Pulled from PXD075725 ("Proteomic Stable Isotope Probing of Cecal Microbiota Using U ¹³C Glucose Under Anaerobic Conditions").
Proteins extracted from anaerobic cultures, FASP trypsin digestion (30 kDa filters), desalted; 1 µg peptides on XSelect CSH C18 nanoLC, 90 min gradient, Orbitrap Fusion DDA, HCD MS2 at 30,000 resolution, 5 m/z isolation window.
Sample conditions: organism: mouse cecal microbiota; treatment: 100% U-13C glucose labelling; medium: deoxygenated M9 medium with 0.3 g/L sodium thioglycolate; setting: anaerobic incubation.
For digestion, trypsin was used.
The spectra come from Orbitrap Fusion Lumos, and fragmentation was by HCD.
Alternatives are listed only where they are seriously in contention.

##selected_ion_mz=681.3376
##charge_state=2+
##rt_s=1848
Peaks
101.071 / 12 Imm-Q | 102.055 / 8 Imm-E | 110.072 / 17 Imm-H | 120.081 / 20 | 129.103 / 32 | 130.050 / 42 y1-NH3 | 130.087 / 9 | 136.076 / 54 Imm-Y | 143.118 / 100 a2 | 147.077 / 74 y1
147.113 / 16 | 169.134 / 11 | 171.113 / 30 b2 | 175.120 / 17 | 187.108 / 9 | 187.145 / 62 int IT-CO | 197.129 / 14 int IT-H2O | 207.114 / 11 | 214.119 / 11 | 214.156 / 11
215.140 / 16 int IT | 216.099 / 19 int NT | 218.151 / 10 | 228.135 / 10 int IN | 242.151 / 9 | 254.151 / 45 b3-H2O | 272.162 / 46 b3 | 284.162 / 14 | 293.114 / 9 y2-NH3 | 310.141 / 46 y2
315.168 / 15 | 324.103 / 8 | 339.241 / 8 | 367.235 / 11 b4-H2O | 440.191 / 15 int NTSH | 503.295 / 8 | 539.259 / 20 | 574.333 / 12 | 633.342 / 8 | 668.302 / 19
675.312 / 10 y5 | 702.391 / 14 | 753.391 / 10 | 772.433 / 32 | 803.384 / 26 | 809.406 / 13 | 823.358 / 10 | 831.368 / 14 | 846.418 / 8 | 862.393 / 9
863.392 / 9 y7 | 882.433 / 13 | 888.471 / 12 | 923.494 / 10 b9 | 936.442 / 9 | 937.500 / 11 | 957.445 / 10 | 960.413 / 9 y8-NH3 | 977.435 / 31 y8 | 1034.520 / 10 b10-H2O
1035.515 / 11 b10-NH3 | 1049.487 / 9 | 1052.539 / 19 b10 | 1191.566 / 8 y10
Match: GITINTSHVEYQ (confidence 99%)
Formula: C59H92N16O21
Calculated mass: 1360.6623 Da
Share of listed intensity explained: 61%
Cleavages seen: 8 of 11
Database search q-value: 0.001
Precursor neutral mass: 1360.661 Da
Residues the ladder does not order: G1-I2, T6-S7, H8-V9